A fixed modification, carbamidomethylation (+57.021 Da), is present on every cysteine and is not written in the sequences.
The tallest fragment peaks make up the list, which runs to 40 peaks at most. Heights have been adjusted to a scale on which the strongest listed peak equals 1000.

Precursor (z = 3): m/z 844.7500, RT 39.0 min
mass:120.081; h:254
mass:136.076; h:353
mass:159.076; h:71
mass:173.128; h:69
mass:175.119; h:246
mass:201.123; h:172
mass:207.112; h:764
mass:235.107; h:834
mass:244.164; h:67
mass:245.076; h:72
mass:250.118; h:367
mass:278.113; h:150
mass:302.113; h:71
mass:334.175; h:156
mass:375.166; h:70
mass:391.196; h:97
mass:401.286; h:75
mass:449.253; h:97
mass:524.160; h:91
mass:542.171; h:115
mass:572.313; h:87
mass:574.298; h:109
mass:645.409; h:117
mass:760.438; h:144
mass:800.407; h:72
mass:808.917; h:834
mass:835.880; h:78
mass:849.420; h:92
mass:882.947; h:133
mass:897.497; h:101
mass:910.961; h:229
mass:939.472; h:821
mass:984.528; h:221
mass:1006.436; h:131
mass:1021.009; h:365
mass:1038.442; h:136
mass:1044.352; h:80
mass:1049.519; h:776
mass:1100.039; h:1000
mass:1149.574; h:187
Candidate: SFVTGYGGFPAYSFGPGANVGRPAR
Reliability: 90%
Could also be: none found
Modified residues: none
Precursor mass error: -2.5 ppm
Matched intensity: 76%
Bonds covered: 9 of 24
Source protein: Collagen alpha-1(XV) chain (COL15A1, P39059)
Protein positions: 56-80
Organism: Homo sapiens
Stretches of unproven order: S1-F2, G8-F9, P10-P16, G17-A24
Fragment annotation: 120.081 imm. F; 136.076 imm. Y; 159.076 internal TG; 173.128 internal VT-CO; 175.119 y1; 201.123 internal VT; 207.112 a2; 235.107 b2; 278.113 internal GYG; 334.175 b3; 449.253 y9++; 800.407 y16-NH3++; 808.917 y16++; 897.497 y9; 910.961 y18++; 939.472 y19++; 1021.009 y20++; 1049.519 y21++; 1100.039 y22++; 1149.574 y23++

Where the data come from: Sample organism: Homo sapiens. Sample details: material: urine; clinical group: healthy; extract: protein fraction (ultrafiltration retentate, digested); fraction: fraction 6; method: LC-MS/MS, Q Exactive. Peptides were fragmented with HCD.